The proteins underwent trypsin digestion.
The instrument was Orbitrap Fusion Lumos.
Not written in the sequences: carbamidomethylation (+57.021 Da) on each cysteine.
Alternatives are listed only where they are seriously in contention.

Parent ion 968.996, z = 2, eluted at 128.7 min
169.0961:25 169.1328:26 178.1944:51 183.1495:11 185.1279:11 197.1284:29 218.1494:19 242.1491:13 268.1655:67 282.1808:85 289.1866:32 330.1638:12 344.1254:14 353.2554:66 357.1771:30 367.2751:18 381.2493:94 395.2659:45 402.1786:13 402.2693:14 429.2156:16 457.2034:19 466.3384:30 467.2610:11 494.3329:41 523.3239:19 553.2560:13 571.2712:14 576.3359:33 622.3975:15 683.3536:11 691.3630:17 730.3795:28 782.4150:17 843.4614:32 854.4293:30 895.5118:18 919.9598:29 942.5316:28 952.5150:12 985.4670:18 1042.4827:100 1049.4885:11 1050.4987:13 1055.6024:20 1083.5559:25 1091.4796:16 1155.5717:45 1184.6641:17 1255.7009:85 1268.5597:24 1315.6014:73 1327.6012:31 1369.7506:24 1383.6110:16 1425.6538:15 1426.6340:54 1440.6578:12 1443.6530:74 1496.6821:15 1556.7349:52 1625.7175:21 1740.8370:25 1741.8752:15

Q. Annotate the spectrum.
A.
169.0961,int. PA
169.1328,a2
185.1279,int. AL
197.1284,b2
218.1494,y2
242.1491,int. IQ
268.1655,b3
282.1808,int. PAL
289.1866,y3
353.2554,a4
381.2493,b4
395.2659,int. PALI
402.1786,int. IQC
402.2693,y4
466.3384,a5
494.3329,b5
523.3239,int. PALIQ
576.3359,y6
622.3975,b6
683.3536,int. PALIQC
691.3630,y7
782.4150,b7
854.4293,y8
895.5118,b8
952.5150,b9
985.4670,y9
1042.4827,y10
1083.5559,b10
1155.5717,y11
1315.6014,y12
1425.6538,y13-H2O
1426.6340,y13-NH3
1443.6530,y13
1556.7349,y14
1740.8370,y16

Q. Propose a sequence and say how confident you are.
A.
1. VPALIQCLGMYDSSLAAK: secure
Further peaks fit a co-eluting peptide: VEQIAAIAQELNELDYYDSHNVNTR [z=3] - b3 357.1771, y10 1268.5597, y12 1496.6821, y13 1625.7175